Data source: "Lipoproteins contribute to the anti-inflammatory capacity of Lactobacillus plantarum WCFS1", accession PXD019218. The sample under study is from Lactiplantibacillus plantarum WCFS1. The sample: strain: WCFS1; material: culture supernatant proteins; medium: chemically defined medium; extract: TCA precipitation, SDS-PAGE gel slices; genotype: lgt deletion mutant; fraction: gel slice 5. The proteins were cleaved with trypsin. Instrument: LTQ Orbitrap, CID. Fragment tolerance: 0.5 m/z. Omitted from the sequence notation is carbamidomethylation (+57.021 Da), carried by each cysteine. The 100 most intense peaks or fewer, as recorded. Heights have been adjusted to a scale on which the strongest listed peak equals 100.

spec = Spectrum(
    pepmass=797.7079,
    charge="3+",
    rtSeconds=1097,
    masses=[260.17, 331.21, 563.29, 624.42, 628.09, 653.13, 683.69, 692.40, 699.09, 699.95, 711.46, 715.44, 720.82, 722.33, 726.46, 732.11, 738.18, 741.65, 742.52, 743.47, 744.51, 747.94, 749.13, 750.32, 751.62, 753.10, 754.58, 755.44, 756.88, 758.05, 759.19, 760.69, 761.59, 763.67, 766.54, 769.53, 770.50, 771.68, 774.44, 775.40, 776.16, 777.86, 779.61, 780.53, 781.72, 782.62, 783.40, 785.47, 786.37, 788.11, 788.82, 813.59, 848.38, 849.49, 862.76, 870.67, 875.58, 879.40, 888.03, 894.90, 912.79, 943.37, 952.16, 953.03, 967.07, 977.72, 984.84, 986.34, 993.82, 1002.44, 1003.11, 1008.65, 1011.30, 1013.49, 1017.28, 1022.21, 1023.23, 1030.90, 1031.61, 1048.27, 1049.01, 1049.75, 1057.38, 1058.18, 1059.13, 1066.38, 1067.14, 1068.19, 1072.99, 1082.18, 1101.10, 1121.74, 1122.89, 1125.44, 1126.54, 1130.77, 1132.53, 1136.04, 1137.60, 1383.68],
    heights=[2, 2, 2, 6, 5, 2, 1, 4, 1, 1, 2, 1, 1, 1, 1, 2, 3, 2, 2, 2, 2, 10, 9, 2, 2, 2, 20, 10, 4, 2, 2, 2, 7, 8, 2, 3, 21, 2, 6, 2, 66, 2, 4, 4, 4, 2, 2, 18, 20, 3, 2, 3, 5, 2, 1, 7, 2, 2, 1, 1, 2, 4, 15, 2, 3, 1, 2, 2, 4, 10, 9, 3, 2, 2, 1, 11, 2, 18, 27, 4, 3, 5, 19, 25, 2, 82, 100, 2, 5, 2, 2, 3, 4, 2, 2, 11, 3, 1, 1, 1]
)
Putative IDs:
1. MKAGTYNLEEENYSHGYRTK, 99%
Modified residues: none; Molecular formula: C103H155N29O35S; Calculated monoisotopic mass: 2390.0961 Da; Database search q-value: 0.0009; From protein: Lipoprotein, FMN-binding protein (lp_1070, F9UMN8)
Assignments: 624.42: y5 | 628.09: y10^2+ | 692.40: y11^2+ | 747.94: y12-H2O^2+ | 756.88: y12^2+ | 761.59: y6 | 766.54: b7 | 813.59: y13^2+ | 848.38: y7 | 849.49: y7 iso1 | 870.67: y14^2+ | 952.16: y15^2+ | 1002.44: y16^2+ | 1008.65: b9 | 1022.21: y17-H2O^2+ | 1030.90: y17^2+ | 1066.38: y18^2+ | 1130.77: y19^2+